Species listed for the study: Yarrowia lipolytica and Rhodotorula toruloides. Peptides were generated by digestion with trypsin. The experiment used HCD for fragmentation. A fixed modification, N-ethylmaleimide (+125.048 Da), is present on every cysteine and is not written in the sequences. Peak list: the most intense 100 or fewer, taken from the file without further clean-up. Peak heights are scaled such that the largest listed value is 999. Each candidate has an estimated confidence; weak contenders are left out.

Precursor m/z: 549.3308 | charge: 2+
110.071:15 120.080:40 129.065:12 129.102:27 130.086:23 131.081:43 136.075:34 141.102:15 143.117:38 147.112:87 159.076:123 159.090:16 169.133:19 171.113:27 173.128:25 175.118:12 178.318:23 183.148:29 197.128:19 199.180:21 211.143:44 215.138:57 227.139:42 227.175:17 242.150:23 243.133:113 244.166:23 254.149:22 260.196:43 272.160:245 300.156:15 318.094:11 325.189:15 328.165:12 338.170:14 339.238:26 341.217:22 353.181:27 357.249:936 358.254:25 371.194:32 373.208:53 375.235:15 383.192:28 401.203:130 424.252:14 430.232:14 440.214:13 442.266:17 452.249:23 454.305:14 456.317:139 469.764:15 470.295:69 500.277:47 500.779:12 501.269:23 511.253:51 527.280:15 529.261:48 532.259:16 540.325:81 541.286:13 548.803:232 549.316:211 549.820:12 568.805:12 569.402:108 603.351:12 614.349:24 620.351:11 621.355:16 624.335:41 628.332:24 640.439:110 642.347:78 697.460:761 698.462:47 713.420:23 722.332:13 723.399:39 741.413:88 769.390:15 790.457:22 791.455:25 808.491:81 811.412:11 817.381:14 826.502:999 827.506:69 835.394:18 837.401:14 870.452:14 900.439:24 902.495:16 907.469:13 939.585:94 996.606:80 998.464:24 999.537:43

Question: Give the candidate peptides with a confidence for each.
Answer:
- TGIEGALVPLK [secure]

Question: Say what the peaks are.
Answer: 147.112: y1; 260.196: y2; 357.249: y3; 456.317: y4; 569.402: y5; 640.439: y6; 697.460: y7; 826.502: y8; 939.585: y9; 470.295: y9++; 996.606: y10; 159.076: b2; 272.160: b3; 401.203: b4; 529.261: b6; 642.347: b7; 741.413: b8; 129.102: y1-H2O; 130.086: y1-NH3; 339.238: y3-H2O; 808.491: y8-H2O; 254.149: b3-H2O; 383.192: b4-H2O; 440.214: b5-H2O; 511.253: b6-H2O; 624.335: b7-H2O; 723.399: b8-H2O; 131.081: a2; 244.166: a3; 373.208: a4; 501.269: a6; 614.349: a7; 713.420: a8; 540.325: p-H2O++; 129.065: GA internal; 143.117: GI-CO internal; 169.133: VP-CO internal; 171.113: GI internal; 183.148: PL-CO internal; 197.128: VP internal; 211.143: PL internal; 215.138: IE-CO internal; 242.150: GAL internal; 243.133: IE internal; 300.156: GIE internal; 341.217: GALV internal; 371.194: IEGA internal; 358.254: y3 13C; 698.462: y7 13C; 827.506: y8 13C

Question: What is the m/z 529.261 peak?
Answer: The peak at m/z 529.261 comes from b6, that is, the first 6 residues (TGIEGA), charge 1+.